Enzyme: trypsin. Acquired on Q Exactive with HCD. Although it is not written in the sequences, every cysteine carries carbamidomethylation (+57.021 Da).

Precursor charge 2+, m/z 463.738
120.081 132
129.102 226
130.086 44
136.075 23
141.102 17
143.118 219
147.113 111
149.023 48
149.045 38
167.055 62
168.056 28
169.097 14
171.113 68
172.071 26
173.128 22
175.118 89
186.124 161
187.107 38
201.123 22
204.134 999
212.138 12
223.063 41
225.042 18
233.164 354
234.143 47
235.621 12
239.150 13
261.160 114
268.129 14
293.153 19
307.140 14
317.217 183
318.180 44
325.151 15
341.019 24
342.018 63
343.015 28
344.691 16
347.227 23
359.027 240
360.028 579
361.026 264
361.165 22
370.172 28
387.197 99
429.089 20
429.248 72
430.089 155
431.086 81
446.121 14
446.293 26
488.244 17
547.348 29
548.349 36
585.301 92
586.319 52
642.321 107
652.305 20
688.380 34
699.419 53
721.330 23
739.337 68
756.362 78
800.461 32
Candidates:
1. GLNGPTPDR (confidence 0.99)
Chemical formula: C38H63N13O14; Calculated monoisotopic mass: 925.4617 Da; Share of listed intensity explained: 16%; Bonds covered: 6 of 8; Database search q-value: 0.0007; Stretches of unproven order: G1-L2, P7-D8
Interpreted peaks: a2 at 143.118, b2 at 171.113, y1 at 175.118, y4-H2O 2+ at 235.621, b3-NH3 at 268.129, y5 2+ at 293.153, b4-NH3 at 325.151, y3-NH3 at 370.172, y3 at 387.197, y4 at 488.244, y5 at 585.301, y6 at 642.321, y7-NH3 at 739.337, y7 at 756.362